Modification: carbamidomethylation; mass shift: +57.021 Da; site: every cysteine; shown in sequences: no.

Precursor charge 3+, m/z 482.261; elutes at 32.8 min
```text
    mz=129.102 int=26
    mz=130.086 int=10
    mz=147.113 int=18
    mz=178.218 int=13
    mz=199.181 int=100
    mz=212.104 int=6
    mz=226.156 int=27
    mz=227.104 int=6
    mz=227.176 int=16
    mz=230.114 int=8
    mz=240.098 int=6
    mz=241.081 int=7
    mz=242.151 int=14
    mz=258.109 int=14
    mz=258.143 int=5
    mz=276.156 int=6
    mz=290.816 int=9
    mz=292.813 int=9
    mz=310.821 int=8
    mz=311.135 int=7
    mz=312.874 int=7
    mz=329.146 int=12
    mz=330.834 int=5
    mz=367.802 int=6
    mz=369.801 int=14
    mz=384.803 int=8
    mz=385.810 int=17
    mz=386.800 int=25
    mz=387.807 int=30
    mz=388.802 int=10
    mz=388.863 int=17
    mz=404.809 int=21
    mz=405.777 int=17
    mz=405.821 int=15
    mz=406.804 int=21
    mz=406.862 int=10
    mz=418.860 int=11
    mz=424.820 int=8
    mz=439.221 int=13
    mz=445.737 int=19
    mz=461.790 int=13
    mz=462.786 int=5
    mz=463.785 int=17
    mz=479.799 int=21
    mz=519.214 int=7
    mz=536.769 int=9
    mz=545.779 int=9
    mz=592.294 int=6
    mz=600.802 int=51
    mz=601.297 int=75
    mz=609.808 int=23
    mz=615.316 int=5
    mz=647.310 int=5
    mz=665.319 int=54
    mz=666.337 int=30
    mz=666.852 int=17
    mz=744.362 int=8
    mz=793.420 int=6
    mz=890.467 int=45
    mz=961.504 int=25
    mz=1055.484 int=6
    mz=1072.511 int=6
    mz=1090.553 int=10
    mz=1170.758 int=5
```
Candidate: LIQEAPKPEYEK
How sure: secure, 99%
Calculated monoisotopic mass: 1443.7609 Da | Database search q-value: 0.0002 | Order not shown by the fragments: P8-E9
Peak annotations: 147.113 (y1), 276.156 (y2), 439.221 (y3), 665.319 (y5), 793.420 (y6), 890.467 (y7), 445.737 (y7 2+), 961.504 (y8), 1090.553 (y9), 545.779 (y9 2+), 609.808 (y10 2+), 227.176 (b2), 129.102 (y1-H2O), 130.086 (y1-NH3), 258.143 (y2-H2O), 647.310 (y5-H2O), 536.769 (y9-H2O 2+), 600.802 (y10-H2O 2+), 601.297 (y10-NH3 2+), 199.181 (a2), 226.156 (PK internal), 227.104 (PE internal), 230.114 (QE-CO internal), 240.098 (QE-H2O internal), 242.151 (IQ internal), 258.109 (QE internal), 311.135 (QEA-H2O internal), 329.146 (QEA internal), 519.214 (PEYE internal), 615.316 (PKPEY internal), 744.362 (PKPEYE internal)

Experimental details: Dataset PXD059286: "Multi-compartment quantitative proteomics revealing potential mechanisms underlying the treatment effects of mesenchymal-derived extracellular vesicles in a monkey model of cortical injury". In terms of species, the sample is from Macaca mulatta. The sample: material: depleted plasma; health: cortical injury of primary motor cortex; time: 14 days after injury (before second infusion). Digestion of the proteins employed trypsin. Mass spectrometer Orbitrap Fusion Lumos, fragmentation HCD.